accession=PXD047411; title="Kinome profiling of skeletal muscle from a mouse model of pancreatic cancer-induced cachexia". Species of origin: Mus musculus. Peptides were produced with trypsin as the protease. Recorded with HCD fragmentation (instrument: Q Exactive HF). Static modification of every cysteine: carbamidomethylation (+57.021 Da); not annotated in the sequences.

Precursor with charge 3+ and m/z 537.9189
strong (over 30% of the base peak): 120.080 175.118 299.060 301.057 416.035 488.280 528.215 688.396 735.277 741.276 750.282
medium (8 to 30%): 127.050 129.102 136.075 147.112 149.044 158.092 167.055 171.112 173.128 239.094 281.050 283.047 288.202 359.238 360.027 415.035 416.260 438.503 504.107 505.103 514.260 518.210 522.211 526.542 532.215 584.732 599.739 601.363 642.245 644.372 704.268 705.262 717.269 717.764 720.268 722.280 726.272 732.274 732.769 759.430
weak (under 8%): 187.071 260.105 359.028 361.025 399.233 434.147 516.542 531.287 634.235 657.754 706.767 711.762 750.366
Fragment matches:
* 120.080 = F immonium
* 158.092 = y1-NH3
* 175.118 = y1
* 260.105 = b2
* 288.202 = y2
* 359.238 = y3
* 488.280 = y4
* 601.363 = y5
* 688.396 = y6
* 704.268 = b6-H2O
* 722.280 = b6
* 759.430 = y7
Top hit: QMFEGEMASLEALR
ID confidence: 99%
Mods: none
Elemental formula: C68H110N18O23S2
Monoisotopic mass: 1610.7433 Da
Error: -5.2 ppm
Intensity explained: 23%
Bonds covered: 9 of 13
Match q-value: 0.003
Source protein: Fructosamine-3-kinase (Fn3k, Q9ER35)
Protein positions: 50-63
Precursor neutral mass: 1610.735 Da
Order not fixed by the main ion series: Q1-M2, F3-E6